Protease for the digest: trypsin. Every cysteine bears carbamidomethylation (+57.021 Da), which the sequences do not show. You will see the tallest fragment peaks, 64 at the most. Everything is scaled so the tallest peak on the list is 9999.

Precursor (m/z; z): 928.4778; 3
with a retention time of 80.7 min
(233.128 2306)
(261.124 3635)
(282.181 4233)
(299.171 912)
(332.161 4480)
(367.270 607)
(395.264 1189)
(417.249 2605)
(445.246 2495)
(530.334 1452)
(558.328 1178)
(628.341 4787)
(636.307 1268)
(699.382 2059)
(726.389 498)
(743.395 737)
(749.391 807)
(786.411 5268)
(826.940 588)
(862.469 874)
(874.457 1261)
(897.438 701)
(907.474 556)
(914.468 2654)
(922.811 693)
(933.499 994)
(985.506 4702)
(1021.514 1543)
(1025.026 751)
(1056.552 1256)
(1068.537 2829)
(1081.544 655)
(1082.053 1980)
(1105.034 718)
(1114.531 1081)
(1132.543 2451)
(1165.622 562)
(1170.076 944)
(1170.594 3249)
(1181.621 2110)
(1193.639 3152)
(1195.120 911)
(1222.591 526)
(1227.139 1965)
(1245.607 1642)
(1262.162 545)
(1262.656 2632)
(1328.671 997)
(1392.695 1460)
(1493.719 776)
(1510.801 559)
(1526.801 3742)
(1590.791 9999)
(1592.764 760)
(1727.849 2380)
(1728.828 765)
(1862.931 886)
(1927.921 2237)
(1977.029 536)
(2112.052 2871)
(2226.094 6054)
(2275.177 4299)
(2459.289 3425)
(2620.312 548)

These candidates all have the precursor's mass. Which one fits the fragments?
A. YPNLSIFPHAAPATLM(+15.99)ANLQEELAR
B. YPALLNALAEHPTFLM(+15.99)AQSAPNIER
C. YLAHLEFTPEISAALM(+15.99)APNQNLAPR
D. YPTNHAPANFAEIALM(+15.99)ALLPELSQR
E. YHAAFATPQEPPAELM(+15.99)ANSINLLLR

Choice B, YPALLNALAEHPTFLM(+15.99)AQSAPNIER. Number of matched b and y ions: 3 for A, 25 for B, 2 for C, 3 for D and 1 for E.

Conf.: high
Identified fragments: y14+ 1590.791, y20+ 2226.094, y7+ 786.411, y5+ 628.341, y9+ 985.506, b3+ 332.161, y21-CH4SO+ 2275.177, int. PAL 282.181, y14-CH4SO+ 1526.801, b2+ 261.124, y23-CH4SO+ 2459.289, b11+ 1193.639, y19+ 2112.052, y10-CH4SO+ 1068.537, y8+ 914.468, y3+ 417.249, b4+ 445.246, y10+ 1132.543, y15+ 1727.849, a2+ 233.128, y17+ 1927.921, y11-CH4SO+ 1181.621, y6+ 699.382, y11+ 1245.607, y12+ 1392.695, a5+ 530.334, b10+ 1056.552, int. PALL 395.264, b5+ 558.328, y10-H2O+ 1114.531, y21++ 1170.076, int. LNA 299.171, y13+ 1493.719, b7+ 743.395, y20-NH3++ 1105.034, y8-NH3+ 897.438, parent-NH3+++ 922.811, y24+ 2620.312, y23++ 1262.162, y18-CH4SO+ 1977.029, b7-NH3+ 726.389